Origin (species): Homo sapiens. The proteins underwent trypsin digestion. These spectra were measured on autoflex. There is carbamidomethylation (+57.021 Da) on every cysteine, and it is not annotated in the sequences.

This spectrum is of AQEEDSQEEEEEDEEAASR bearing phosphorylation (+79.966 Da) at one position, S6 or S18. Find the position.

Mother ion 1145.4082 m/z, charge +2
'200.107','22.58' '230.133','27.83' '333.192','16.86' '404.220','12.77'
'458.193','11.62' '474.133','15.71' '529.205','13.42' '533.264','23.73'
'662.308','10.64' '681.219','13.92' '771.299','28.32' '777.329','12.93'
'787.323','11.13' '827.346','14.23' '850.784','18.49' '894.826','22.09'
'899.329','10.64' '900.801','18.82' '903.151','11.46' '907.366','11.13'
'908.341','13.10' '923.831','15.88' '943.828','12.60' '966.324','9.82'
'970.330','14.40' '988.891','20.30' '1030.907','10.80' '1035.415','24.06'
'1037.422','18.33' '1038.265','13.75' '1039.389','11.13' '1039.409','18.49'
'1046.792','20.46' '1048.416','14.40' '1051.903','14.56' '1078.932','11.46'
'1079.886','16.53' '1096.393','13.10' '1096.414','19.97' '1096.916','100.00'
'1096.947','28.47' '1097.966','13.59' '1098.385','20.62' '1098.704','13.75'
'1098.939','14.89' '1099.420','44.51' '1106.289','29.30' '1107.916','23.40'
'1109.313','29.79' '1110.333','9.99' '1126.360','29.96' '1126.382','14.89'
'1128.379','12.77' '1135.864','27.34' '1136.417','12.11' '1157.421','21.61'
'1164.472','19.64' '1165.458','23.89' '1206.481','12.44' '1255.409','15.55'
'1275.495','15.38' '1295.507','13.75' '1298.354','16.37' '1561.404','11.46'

The site of modification is S6; the peptide is AQEEDS(ph)QEEEEEDEEAASR. y5 at 533.264, y9 at 1035.415 and b9 at 1126.360 can be explained by S6 but not by S18.

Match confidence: firm, 99%
Identified fragments: 1126.36 is b9; 1109.31 is b9-NH3; 1035.42 is y9; 533.26 is y5; 1157.42 is b10-H3PO4; 1096.41 is p-H3PO4(2+); 1164.47 is y10; 850.78 is y14-NH3(2+); 333.19 is y3; 1255.41 is b10; 1275.50 is y11-H2O; 777.33 is y7; 404.22 is y4; 1136.42 is p-H2O(2+); 458.19 is b4; 662.31 is y6; 899.33 is b8-H3PO4